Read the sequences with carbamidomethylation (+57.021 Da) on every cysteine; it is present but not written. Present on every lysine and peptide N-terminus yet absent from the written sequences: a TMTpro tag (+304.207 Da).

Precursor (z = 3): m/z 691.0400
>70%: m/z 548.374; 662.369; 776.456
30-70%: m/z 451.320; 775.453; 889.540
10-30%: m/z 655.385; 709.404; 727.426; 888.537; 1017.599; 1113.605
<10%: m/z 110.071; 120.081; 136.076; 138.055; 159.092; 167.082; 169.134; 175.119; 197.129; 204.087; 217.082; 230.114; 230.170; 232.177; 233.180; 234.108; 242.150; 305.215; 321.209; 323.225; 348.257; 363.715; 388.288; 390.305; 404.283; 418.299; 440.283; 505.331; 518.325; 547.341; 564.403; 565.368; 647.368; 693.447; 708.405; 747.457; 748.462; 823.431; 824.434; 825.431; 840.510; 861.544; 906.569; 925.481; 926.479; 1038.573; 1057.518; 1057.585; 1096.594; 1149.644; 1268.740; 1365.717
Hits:
1) LEDIIQMTDCPK (firm, 99%)
Modified residues: only the fixed ones
Precursor mass error: -0.2 ppm
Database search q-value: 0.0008
Precursor neutral mass: 2070.098 Da
Order not fixed by the main ion series: Q6-T8
Labelled peaks: [(451.32, "y1"), (548.37, "y2"), (708.41, "y3"), (823.43, "y4"), (418.30, "b1"), (547.34, "b2"), (662.37, "b3"), (775.45, "b4"), (888.54, "b5"), (390.31, "a1"), (747.46, "a4"), (217.08, "int(TD)"), (242.15, "int(IQ)"), (305.22, "whole tag")]

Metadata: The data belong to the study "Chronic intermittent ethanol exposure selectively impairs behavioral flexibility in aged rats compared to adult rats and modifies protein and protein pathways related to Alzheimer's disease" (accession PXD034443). Sample source (organism): Rattus norvegicus. Experimental condition: material: hippocampus; time: aged (70 weeks old at start); tmt mix: ethanol gavage and water gavage rats; fraction: 4. enzyme=trypsin. Spectra from Q Exactive HF.